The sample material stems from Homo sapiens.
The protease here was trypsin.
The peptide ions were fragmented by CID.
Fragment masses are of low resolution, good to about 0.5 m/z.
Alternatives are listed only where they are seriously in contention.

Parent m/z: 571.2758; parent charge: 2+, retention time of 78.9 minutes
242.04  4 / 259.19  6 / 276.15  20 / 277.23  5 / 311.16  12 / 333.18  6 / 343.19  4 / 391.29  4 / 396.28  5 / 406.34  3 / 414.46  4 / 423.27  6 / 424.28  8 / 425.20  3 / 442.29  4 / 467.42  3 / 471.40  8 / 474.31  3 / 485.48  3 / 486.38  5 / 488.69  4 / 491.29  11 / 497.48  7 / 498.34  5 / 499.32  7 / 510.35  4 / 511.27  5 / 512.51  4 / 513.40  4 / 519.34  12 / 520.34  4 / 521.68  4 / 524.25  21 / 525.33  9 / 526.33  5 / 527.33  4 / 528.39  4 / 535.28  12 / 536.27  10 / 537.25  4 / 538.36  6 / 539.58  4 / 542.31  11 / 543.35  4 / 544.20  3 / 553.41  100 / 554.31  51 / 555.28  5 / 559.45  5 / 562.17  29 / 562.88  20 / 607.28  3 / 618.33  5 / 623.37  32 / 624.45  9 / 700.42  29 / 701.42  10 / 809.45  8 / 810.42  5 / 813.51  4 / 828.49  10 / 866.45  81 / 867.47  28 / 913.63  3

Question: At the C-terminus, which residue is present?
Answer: R, that is, arginine.

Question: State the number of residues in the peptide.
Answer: The peptide is 9 residues long.

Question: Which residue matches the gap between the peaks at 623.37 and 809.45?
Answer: Gap of 186.08 observed, consistent with residue mass 186.08 for tryptophan (W).

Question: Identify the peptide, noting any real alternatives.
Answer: FQGWVTM(ox)TR
Estimated confidence: confident

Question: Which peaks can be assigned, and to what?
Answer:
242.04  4 [unknown] / 259.19  6 [unknown] / 276.15  20 [y2 or b2] / 277.23  5 [unknown] / 311.16  12 [unknown] / 333.18  6 [b3] / 343.19  4 [unknown] / 391.29  4 [unknown] / 396.28  5 [unknown] / 406.34  3 [unknown] / 414.46  4 [unknown] / 423.27  6 [y3] / 424.28  8 [unknown] / 425.20  3 [unknown] / 442.29  4 [unknown] / 467.42  3 [unknown] / 471.40  8 [unknown] / 474.31  3 [unknown] / 485.48  3 [unknown] / 486.38  5 [unknown] / 488.69  4 [unknown] / 491.29  11 [a4] / 497.48  7 [unknown] / 498.34  5 [unknown] / 499.32  7 [unknown] / 510.35  4 [unknown] / 511.27  5 [unknown] / 512.51  4 [unknown] / 513.40  4 [unknown] / 519.34  12 [b4] / 520.34  4 [b4 isotope] / 521.68  4 [unknown] / 524.25  21 [y4] / 525.33  9 [y4 isotope] / 526.33  5 [unknown] / 527.33  4 [unknown] / 528.39  4 [unknown] / 535.28  12 [unknown] / 536.27  10 [unknown] / 537.25  4 [unknown] / 538.36  6 [unknown] / 539.58  4 [unknown] / 542.31  11 [unknown] / 543.35  4 [unknown] / 544.20  3 [unknown] / 553.41  100 [unknown] / 554.31  51 [unknown] / 555.28  5 [unknown] / 559.45  5 [unknown] / 562.17  29 [p-H2O^2] / 562.88  20 [unknown] / 607.28  3 [unknown] / 618.33  5 [b5] / 623.37  32 [y5] / 624.45  9 [y5 isotope] / 700.42  29 [unknown] / 701.42  10 [unknown] / 809.45  8 [y6] / 810.42  5 [y6 isotope] / 813.51  4 [unknown] / 828.49  10 [unknown] / 866.45  81 [y7] / 867.47  28 [y7 isotope] / 913.63  3 [unknown]

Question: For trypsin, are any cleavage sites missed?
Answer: Zero missed sites.

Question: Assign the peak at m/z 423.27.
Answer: The signal at m/z 423.27 is annotated y3: the last 3 residues (MTR), charge 1+.